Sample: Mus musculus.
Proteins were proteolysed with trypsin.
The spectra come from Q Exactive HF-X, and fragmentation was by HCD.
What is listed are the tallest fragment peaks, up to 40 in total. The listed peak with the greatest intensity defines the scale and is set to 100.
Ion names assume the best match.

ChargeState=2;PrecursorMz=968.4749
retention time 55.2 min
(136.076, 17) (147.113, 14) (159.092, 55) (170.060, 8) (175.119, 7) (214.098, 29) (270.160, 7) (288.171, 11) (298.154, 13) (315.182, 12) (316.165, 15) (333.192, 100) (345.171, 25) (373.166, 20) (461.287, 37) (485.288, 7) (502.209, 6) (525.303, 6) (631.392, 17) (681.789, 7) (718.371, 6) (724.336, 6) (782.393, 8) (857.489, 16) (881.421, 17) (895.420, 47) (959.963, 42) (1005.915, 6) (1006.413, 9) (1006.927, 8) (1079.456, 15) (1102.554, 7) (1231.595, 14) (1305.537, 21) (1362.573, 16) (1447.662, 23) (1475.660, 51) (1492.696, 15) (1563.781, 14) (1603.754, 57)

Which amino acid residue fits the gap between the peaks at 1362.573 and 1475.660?
Peak-to-peak difference 113.087; matches leucine or isoleucine (L/I), residue mass 113.084.

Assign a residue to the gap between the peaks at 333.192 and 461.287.
The step is 128.095; lysine (K) has residue mass 128.095 and matches it.

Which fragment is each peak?
- 136.076: imm. Y
- 147.113: y1
- 159.092: imm. W
- 315.182: y2-H2O
- 316.165: y2-NH3
- 333.192: y2
- 345.171: a2
- 373.166: b2
- 461.287: y3
- 485.288: internal GIKW
- 502.209: b3
- 525.303: internal PEGIK
- 631.392: y5
- 681.789: b10 2+
- 782.393: y12 2+
- 857.489: y7
- 895.420: b13 2+
- 959.963: precursor-NH3 2+
- 1079.456: b7
- 1362.573: b10
- 1447.662: a11
- 1475.660: b11
- 1563.781: y12
- 1603.754: b12

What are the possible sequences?
WWEEERYPEGIKWK, probability 99%

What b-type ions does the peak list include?
b2, b3, b7, b10, b11, b12 and b13.

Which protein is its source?
DNA topoisomerase 1 (Top1, Q04750), residues 207 to 220.

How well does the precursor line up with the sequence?
Since the calculated m/z is 968.4730, the error works out to +1.9 ppm.